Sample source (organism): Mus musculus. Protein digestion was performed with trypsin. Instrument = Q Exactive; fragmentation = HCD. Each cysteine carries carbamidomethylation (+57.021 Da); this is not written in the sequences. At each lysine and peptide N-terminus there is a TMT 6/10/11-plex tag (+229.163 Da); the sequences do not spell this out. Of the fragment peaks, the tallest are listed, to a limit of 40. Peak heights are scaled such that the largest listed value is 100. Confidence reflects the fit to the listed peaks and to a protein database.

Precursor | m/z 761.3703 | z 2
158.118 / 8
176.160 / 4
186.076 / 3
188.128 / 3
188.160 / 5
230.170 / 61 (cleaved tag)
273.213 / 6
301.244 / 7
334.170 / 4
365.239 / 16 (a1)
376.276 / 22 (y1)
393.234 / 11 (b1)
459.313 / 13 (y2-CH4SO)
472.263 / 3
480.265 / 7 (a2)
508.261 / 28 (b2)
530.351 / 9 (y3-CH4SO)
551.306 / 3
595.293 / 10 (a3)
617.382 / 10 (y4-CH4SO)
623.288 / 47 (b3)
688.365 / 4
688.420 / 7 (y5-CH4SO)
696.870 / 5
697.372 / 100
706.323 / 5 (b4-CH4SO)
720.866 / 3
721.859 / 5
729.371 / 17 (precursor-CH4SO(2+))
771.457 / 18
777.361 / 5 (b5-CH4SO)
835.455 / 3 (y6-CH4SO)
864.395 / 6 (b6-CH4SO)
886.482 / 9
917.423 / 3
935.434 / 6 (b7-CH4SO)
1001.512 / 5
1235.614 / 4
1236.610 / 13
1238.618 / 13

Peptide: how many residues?
9 residues.

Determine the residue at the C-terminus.
It is lysine (K).

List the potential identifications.
YDDM[Oxidation]ASAM[Oxidation]K
Confidence in the match: secure
Other contenders: -

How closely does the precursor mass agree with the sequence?
m/z (calc) = 761.3701; error = +0.3 ppm.

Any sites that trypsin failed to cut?
No missed cleavages.

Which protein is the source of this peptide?
14-3-3 protein eta (Ywhah, P68510), residues 20 to 28.

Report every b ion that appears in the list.
b1, b2 and b3.